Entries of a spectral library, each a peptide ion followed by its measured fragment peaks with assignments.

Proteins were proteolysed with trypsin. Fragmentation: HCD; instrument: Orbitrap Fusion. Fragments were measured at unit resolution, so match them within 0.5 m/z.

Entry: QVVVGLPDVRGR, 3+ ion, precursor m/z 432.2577
127.0	62	?
129.1	61	?
136.0	37	?
147.1	47	?
175.1	39	y1
196.1	35	?
200.1	28	a2
210.1	19	b2-H2O
217.1	23	?
244.2	100	y4(2+)
251.1	27	?
285.1	18	?
301.2	32	?
329.2	16	?
341.3	14	y6-H2O(2+)
350.3	28	y6(2+)
365.2	17	?
398.3	15	?
423.4	20	?
426.3	17	?
435.3	56	y8(2+)
484.7	29	y9(2+)
490.1	21	?
517.3	9	?
519.3	10	?
520.2	10	?
534.4	48	y10(2+)
536.4	10	?
541.3	17	?
646.4	9	?
647.3	8	?
669.3	26	?
682.2	13	?
693.2	9	b7
699.5	11	y6
700.4	7	?
703.3	5	?
717.4	19	?
749.4	5	?
764.4	6	?
790.3	8	?
840.3	12	?
841.4	7	?
842.3	7	?
848.3	5	?
852.4	8	y8-NH3
869.4	4	y8
901.4	2	?
903.5	1	?
928.3	2	?
978.3	2	?
979.3	2	?
985.5	1	?
1018.4	2	?
1070.4	1	?
Certainty: very strong, 99%

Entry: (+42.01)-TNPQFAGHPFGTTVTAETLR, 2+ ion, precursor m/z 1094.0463
129.2	10	?
136.0	11	?
169.0	8	?
175.2	18	y1
203.1	10	?
226.2	10	?
240.2	10	b2-H2O
249.1	7	?
267.2	10	?
288.2	7	y2
311.2	7	?
315.2	8	?
357.3	9	?
373.1	7	?
389.0	7	y3
428.5	7	?
483.2	8	b4
500.2	11	y4-H2O
524.3	6	?
599.3	9	?
604.2	7	?
630.2	16	b5
631.3	6	b5 M+1
638.0	6	y12-H2O(2+)
646.2	6	?
669.1	7	?
701.3	7	b6
702.2	7	?
780.1	7	?
816.9	9	?
850.4	11	?
851.5	100	?
867.4	17	a8
895.4	18	b8
896.5	14	?
901.9	9	?
902.5	10	?
926.6	14	?
931.3	9	?
965.6	31	y18(2+)
966.5	12	?
1046.5	10	?
1062.2	11	?
1085.3	12	precursor-H2O(2+)
1096.1	10	?
1105.2	8	?
1115.2	24	?
1116.3	18	?
1151.6	8	?
1171.5	10	?
1172.7	11	?
1243.7	8	?
1259.6	8	?
1274.8	11	?
1292.6	55	y12
1293.6	42	y12 M+1
1294.8	18	?
1327.5	6	?
1370.0	13	?
1388.8	8	?
1390.5	8	?
1429.7	9	y13
1486.8	8	y14
1487.7	11	?
Certainty: very strong, 99%